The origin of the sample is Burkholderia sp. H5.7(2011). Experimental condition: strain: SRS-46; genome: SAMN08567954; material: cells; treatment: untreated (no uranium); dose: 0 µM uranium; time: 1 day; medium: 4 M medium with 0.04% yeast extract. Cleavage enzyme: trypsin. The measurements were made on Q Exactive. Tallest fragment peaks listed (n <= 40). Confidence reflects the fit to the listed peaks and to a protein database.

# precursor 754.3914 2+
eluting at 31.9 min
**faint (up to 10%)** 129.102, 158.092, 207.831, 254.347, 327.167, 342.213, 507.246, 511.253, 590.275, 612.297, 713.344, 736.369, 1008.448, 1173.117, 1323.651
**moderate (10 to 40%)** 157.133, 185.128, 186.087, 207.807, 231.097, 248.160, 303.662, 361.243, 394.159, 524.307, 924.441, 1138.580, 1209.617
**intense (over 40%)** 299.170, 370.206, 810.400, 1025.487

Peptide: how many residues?
The peptide has 14 residues.

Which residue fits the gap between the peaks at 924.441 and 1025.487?
The peaks are 101.046 apart, matching threonine (T) with residue mass 101.048.

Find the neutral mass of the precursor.
The calculation (m/z − 1.00728) × 2 returns 1506.768 Da.

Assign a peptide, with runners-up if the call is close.
ALNAITNPTTNSYK [almost certain]

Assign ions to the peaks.
y1-H2O at 129.102, a2 at 157.133, internal-NA-CO at 158.092, b2 at 185.128, internal-NA at 186.087, b3 at 299.170, a4 at 342.213, b4 at 370.206, y4 at 511.253, y5 at 612.297, y6 at 713.344, y7 at 810.400, y8 at 924.441, y9-NH3 at 1008.448, y9 at 1025.487, y10 at 1138.580, y11 at 1209.617, y12 at 1323.651